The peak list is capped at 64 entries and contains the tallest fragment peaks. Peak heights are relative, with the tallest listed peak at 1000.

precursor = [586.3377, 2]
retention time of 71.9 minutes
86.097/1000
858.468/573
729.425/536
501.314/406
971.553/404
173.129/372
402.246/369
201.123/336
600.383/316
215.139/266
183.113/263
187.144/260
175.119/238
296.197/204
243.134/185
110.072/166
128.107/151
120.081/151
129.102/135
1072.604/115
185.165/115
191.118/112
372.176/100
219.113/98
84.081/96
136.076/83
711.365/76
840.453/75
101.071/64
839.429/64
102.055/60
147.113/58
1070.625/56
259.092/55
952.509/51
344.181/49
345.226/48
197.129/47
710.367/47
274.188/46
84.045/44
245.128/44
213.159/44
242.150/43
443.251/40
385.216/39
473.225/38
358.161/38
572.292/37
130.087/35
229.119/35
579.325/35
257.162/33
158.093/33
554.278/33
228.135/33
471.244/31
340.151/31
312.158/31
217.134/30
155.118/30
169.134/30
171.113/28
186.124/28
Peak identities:
ion	m/z
y(1)	175.119
y(2)	274.188
y(3)	345.226
y(4)	402.246
y(5)	501.314
y(6)	600.383
y(7)	729.425
y(8)	858.468
y(9)	971.553
y(10)	1072.604
b(2)	201.123
b(4)	443.251
b(5)	572.292
y(1)-NH3	158.093
y(2)-NH3	257.162
y(4)-NH3	385.216
y(8)-H2O	840.453
b(2)-H2O	183.113
b(3)-H2O	296.197
b(5)-H2O	554.278
a(2)	173.129
int(AV)	171.113
int(TL-CO)	187.144
int(TL-H2O)	197.129
int(TL)	215.139
int(VGA)	228.135
int(EV)	229.119
int(LE)	243.134
int(EE)	259.092
int(EEV-H2O)	340.151
int(TLE)	344.181
int(EEV)	358.161
int(LEE)	372.176
int(LEEV)	471.244
int(TLEE)	473.225
immonium E-H2O	84.045
immonium L/I	86.097
immonium E	102.055
Match: VTLEEVVGAVR - 0.99
Formula: C51H90N14O17
Intensity explained: 78%
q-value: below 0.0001
Measured neutral mass: 1170.661 Da
Order taken from the database: none

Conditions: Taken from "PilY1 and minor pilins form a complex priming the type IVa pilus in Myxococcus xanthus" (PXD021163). Species sampled: Myxococcus xanthus DK 1622. Sample conditions: strain: DK1622 derivative. The proteins underwent trypsin digestion. Spectra from Q Exactive.